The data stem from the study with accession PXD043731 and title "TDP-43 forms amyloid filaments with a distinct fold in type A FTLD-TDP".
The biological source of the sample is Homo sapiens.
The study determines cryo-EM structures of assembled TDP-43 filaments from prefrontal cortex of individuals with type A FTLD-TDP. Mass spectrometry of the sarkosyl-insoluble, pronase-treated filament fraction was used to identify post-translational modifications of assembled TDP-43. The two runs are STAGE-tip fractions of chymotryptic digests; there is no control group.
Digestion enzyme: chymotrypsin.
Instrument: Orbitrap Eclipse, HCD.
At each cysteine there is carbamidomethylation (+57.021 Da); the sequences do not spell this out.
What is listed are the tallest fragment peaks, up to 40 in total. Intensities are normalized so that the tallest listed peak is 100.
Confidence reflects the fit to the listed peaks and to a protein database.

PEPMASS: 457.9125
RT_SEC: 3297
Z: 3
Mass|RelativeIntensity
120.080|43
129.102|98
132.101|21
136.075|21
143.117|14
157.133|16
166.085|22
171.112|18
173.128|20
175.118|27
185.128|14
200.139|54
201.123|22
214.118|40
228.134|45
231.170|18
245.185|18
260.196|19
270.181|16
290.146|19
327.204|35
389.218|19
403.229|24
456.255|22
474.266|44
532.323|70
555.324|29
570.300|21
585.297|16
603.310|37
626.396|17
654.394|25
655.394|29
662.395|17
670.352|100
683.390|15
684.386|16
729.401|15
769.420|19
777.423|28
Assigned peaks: 175.12: y1 +R, 290.15: y2 +D, 403.23: y3 +L, 474.27: y4 +A, 603.31: y5 +E, 171.11: b2 +GL, 555.32: b5 +RVE, 670.35: b6 +D, 769.42: b7 +V, 456.26: y4-18, 585.30: y5-18, 143.12: a2
Sequence: GLRVEDVEALDR
Probability correct: 0.99
PTMs: none | Chemical formula: C57H98N18O21 | Calculated monoisotopic mass: 1370.7154 Da | Mass error: +0.2 ppm | Bonds covered: 8 of 11 | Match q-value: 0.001 | Protein match: Glycogen phosphorylase, brain form (PYGB, P11216) | Species: Homo sapiens | Cleavage: one end was not made by the enzyme | Residues whose order the peaks leave open: G1-L2, R3-E5